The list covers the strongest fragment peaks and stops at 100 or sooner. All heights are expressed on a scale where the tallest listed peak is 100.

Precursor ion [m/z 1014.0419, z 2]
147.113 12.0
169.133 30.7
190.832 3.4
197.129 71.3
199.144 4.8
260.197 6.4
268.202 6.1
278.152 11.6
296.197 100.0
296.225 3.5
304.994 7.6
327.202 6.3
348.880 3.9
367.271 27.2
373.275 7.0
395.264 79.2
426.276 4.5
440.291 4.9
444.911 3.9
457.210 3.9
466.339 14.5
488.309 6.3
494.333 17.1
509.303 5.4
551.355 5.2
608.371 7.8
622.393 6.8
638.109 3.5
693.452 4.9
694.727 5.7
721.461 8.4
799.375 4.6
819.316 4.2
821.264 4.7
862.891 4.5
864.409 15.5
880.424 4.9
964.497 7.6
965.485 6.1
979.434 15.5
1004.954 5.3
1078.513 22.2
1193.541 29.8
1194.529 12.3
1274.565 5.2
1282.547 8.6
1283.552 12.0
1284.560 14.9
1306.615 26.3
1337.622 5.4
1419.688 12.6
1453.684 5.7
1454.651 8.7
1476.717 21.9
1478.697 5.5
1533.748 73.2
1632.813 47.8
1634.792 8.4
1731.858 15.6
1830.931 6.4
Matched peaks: 147.113 (y1), 169.133 (a2), 197.129 (b2), 199.144 (VV internal), 260.197 (y2), 268.202 (a3), 296.197 (b3), 327.202 (VGGL internal), 367.271 (a4), 373.275 (y3), 395.264 (b4), 466.339 (a5), 488.309 (y4), 494.333 (b5), 509.303 (PVVVGG internal), 551.355 (b6), 608.371 (b7), 721.461 (b8), 864.409 (y7), 964.497 (y18^2), 979.434 (y8), 1078.513 (y9), 1193.541 (y10), 1306.615 (y11), 1419.688 (y12), 1476.717 (y13), 1533.748 (y14), 1632.813 (y15), 1731.858 (y16), 1830.931 (y17)
Likeliest peptide: VPVVVGGLLDVDC(+57.02)SEDIIK (prob. 99%)
Modifications: carbamidomethylation on C13; Elemental formula: C89H151N21O30S; Calculated mass: 2026.0656 Da; Error: +1.8 ppm; Explained intensity: 79%; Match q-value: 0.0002; Precursor neutral mass: 2026.069 Da; Order not fixed by the main ion series: C13-E15

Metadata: Digestion: trypsin. Instrument: Q Exactive HF-X; fragmentation: HCD.